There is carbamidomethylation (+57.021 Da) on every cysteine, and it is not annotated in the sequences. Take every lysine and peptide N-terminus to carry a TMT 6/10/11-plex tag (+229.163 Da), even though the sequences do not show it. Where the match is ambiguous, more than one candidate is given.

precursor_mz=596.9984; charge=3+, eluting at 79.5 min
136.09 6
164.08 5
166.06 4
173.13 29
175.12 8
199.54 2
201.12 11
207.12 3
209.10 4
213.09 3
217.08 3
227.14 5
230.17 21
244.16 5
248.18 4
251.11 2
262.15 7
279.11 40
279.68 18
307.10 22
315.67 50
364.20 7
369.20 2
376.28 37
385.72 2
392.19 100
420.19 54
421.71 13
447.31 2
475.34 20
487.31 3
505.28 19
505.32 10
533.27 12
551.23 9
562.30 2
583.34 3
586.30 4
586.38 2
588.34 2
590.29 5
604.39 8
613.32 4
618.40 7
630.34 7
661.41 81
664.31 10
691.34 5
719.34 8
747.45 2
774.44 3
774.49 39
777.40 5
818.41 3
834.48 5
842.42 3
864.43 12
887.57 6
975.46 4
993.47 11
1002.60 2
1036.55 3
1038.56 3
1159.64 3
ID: REDPDLSELEK, near certain
PTMs: only the fixed ones | Molecular formula: C71[13C]8H131N17[15N]2O27 | Calculated mass: 1787.9671 Da | Precursor mass error: +3.5 ppm | Bond coverage: 8 of 10 | Source protein: Sister chromatid cohesion protein PDS5 homolog B (Pds5b, Q4VA53) | Protein's organism: Mus musculus
Interpreted peaks:
* 230.17 = cleaved tag
* 315.67 = b3²⁺
* 364.20 = b4²⁺
* 376.28 = y1
* 421.71 = b5²⁺
* 487.31 = y2-H2O
* 505.32 = y2
* 586.30 = b8²⁺
* 613.32 = b3-NH3
* 618.40 = y3
* 630.34 = b3
* 747.45 = y4
* 834.48 = y5
* 842.42 = b5
* 1159.64 = y8

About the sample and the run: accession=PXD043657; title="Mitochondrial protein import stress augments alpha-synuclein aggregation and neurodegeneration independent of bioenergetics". Sample origin: Mus musculus. Sample details: material: spinal cord, Triton X-100 insoluble fraction; extract: 0.5% Triton X-100 insoluble fraction. Proteolytic enzyme: trypsin. Source instrument: Orbitrap Fusion Lumos.